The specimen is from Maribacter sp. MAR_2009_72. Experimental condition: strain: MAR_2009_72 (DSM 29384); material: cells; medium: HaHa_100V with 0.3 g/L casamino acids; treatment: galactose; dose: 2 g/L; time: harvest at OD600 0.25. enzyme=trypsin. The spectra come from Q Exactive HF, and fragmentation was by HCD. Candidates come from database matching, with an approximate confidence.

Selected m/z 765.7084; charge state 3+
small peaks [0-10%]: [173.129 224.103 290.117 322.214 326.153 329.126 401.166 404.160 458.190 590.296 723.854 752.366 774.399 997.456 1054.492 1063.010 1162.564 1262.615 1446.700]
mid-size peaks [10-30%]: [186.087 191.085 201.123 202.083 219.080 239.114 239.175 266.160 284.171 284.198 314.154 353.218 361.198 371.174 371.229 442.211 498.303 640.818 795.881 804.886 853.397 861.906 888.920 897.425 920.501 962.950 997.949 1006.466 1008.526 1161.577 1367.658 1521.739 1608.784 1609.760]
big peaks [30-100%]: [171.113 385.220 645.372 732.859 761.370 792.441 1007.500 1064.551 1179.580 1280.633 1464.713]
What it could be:
  GILSMANSGPSTN(+0.98)GSQFFITHK (0.99)
Modifications: deamidation on N13
Chemical formula: C100H155N27O33S
Matched intensity: 86%
Precursor neutral mass: 2294.103 Da
Peak labels:
1179.580 → y10+
171.113 → b2+
1064.551 → y9+
385.220 → y3+
732.859 → y13++
1464.713 → y13+
761.370 → y14++
645.372 → y5+
1280.633 → y11+
792.441 → y6+
498.303 → y4+
1521.739 → y14+
201.123 → internal LS
897.425 → y17++
1006.466 → y19++
284.198 → b3+
804.886 → y15++
284.171 → y2+
1367.658 → y12+
861.906 → y16++
371.229 → b4+
239.114 → internal TH
219.080 → internal SM
353.218 → b4-H2O+
266.160 → y2-H2O+
853.397 → y16-NH3++
191.085 → internal SM-CO
920.501 → y7+
962.950 → y18++
795.881 → y15-H2O++
888.920 → y17-NH3++
1161.577 → y10-H2O+
997.949 → y19-NH3++
640.818 → y11++
186.087 → internal AN
202.083 → internal NS
590.296 → y10++
173.129 → internal LS-CO
404.160 → internal SMAN
723.854 → y13-H2O++
752.366 → y14-H2O++
290.117 → internal SMA
458.190 → internal PSTN(+0.98)G
401.166 → internal PSTN(+0.98)
1162.564 → y10-NH3+
1063.010 → y20++
997.456 → y19-H2O++
1262.615 → y11-H2O+
1446.700 → y13-H2O+
1054.492 → y20-NH3++